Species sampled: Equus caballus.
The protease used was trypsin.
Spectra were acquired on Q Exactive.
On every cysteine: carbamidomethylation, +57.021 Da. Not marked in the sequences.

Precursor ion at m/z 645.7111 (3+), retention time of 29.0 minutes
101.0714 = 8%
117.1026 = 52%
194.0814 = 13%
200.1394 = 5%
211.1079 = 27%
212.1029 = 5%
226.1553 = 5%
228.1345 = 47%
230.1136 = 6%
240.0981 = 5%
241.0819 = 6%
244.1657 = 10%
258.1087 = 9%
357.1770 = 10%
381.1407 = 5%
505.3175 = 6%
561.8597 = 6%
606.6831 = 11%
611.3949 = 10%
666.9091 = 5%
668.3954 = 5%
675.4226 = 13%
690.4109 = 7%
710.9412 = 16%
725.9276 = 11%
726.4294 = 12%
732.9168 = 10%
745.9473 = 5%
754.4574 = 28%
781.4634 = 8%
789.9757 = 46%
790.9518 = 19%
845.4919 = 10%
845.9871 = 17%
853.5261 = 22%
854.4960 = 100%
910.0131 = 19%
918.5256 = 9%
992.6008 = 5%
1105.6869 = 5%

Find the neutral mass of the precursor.
Subtract 1.00728 from the m/z and multiply the result by 3: 1934.111 Da.

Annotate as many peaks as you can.
244.1657  y2
853.5261  y8
505.3175  y9^2+
561.8597  y10^2+
611.3949  y11^2+
675.4226  y12^2+
710.9412  y13^2+
754.4574  y14^2+
789.9757  y15^2+
854.4960  y16^2+
918.5256  y17^2+
228.1345  b2
357.1770  b3
226.1553  y2-H2O
992.6008  y9-NH3
1105.6869  y10-NH3
666.9091  y12-NH3^2+
745.9473  y14-NH3^2+
781.4634  y15-NH3^2+
845.4919  y16-H2O^2+
845.9871  y16-NH3^2+
910.0131  y17-NH3^2+
211.1079  b2-NH3
200.1394  a2
212.1029  internal-ASA-H2O
230.1136  internal-ASA
240.0981  internal-QE-H2O
258.1087  internal-QE
101.0714  imm Q

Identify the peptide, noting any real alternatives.
1. VQEASAQVLRPGVSLRPK (near certain, 99%)

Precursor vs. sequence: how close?
That is an error of +2.8 ppm, since the calculated m/z is 645.7093.